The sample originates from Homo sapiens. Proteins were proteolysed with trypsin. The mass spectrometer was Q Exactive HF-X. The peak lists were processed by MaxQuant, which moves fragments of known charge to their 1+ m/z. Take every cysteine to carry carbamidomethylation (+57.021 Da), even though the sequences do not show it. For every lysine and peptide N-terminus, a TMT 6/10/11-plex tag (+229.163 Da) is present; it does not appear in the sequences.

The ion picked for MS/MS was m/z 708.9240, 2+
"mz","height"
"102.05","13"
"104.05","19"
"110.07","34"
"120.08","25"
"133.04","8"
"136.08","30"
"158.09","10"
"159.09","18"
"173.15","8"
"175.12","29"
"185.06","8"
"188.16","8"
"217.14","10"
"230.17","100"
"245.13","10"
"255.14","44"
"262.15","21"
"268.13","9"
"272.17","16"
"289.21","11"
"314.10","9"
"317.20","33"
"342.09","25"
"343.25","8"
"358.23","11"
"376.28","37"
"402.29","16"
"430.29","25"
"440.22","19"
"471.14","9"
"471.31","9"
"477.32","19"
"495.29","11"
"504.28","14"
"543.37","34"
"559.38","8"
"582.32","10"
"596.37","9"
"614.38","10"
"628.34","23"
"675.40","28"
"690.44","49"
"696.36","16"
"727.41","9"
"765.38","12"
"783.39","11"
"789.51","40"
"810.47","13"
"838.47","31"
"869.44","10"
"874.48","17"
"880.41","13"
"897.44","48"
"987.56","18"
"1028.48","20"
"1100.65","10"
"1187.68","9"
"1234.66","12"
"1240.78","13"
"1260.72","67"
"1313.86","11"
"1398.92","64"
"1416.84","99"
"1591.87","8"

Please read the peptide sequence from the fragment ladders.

The neutral mass calculated from the precursor m/z 708.9240 and charge 2+ is 1415.833 Da.

Series: y; read from: C-terminus; start: water plus a proton (19.018):
y1 175.12: +156.10 = R
y2 272.17: +97.05 = P
y(n) 628.34: +356.17 = a gap, not read here
y(n) 727.41: +99.07 = V
y(n) 874.48: +147.07 = F
y(n) 987.56: +113.08 = L/I
y(n) 1100.65: +113.09 = L/I
Mass difference, last y ion to MH+: 316.19 = S with the terminal +229.16

b series (read from the N-terminus; start 1.007, a proton):
b1 317.20: +316.19 = S with the terminal +229.16
b2 430.29: +113.09 = L/I
b3 543.37: +113.08 = L/I
b4 690.44: +147.07 = F
b5 789.51: +99.07 = V

Reading, N- to C-terminus: SLLFV(356.17 Da)PR (unresolved stretches are given as masses). Leu and Ile weigh the same, so both are written L.

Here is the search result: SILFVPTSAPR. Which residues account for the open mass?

356.17: PTSA, 356.170 by calculation
Peptide mass: 1415.834 Da (calculated).

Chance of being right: 0.99
Annotation: 120.08 -> immonium F | 158.09 -> y1-NH3 | 175.12 -> y1 | 230.17 -> cleaved tag | 255.14 -> y2-NH3 | 272.17 -> y2 | 289.21 -> a1 | 317.20 -> b1 | 402.29 -> a2 | 430.29 -> b2 | 543.37 -> b3 | 628.34 -> y6 | 690.44 -> b4 | 727.41 -> y7 | 789.51 -> b5 | 874.48 -> y8 | 987.56 -> y9 | 1100.65 -> y10 | 1416.84 -> p